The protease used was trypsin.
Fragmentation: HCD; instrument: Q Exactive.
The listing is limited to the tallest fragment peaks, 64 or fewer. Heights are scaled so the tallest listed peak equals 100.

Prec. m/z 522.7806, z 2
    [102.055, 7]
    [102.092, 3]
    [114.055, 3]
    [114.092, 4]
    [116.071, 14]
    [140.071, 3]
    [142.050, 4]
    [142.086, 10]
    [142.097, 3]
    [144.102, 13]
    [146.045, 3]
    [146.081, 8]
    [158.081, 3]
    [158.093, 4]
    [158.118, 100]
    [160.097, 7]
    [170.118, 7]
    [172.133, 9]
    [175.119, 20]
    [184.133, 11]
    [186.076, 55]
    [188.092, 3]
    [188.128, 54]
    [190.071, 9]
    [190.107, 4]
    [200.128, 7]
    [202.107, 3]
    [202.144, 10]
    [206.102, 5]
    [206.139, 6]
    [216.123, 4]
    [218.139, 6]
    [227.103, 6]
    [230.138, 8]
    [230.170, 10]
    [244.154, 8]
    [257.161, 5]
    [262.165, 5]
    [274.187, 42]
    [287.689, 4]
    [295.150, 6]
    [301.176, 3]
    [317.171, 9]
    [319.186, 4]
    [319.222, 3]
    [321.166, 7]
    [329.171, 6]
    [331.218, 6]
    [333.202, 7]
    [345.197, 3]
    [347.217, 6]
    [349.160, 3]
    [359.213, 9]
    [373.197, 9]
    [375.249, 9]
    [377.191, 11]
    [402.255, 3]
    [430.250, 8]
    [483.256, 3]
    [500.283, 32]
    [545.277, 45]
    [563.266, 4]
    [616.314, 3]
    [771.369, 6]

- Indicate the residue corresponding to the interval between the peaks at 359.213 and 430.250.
  A residue mass of 71.037, that of alanine (A), matches the observed gap of 71.037.

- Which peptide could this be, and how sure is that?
  [TMT6plex]-EADPEVR
Probability correct: 90%

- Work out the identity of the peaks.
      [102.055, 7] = imm E
    [102.092, 3] = ?
    [114.055, 3] = ?
    [114.092, 4] = ?
    [116.071, 14] = ?
    [140.071, 3] = ?
    [142.050, 4] = ?
    [142.086, 10] = ?
    [142.097, 3] = ?
    [144.102, 13] = ?
    [146.045, 3] = ?
    [146.081, 8] = ?
    [158.081, 3] = ?
    [158.093, 4] = y1-NH3
    [158.118, 100] = ?
    [160.097, 7] = ?
    [170.118, 7] = ?
    [172.133, 9] = ?
    [175.119, 20] = y1
    [184.133, 11] = ?
    [186.076, 55] = ?
    [188.092, 3] = ?
    [188.128, 54] = ?
    [190.071, 9] = ?
    [190.107, 4] = ?
    [200.128, 7] = ?
    [202.107, 3] = ?
    [202.144, 10] = ?
    [206.102, 5] = ?
    [206.139, 6] = ?
    [216.123, 4] = ?
    [218.139, 6] = ?
    [227.103, 6] = ?
    [230.138, 8] = ?
    [230.170, 10] = cleaved tag
    [244.154, 8] = ?
    [257.161, 5] = y2-NH3
    [262.165, 5] = ?
    [274.187, 42] = y2
    [287.689, 4] = ?
    [295.150, 6] = ?
    [301.176, 3] = ?
    [317.171, 9] = ?
    [319.186, 4] = ?
    [319.222, 3] = ?
    [321.166, 7] = ?
    [329.171, 6] = ?
    [331.218, 6] = a1
    [333.202, 7] = ?
    [345.197, 3] = ?
    [347.217, 6] = ?
    [349.160, 3] = ?
    [359.213, 9] = b1
    [373.197, 9] = ?
    [375.249, 9] = ?
    [377.191, 11] = ?
    [402.255, 3] = a2
    [430.250, 8] = b2
    [483.256, 3] = y4-NH3
    [500.283, 32] = y4
    [545.277, 45] = b3
    [563.266, 4] = ?
    [616.314, 3] = ?
    [771.369, 6] = b5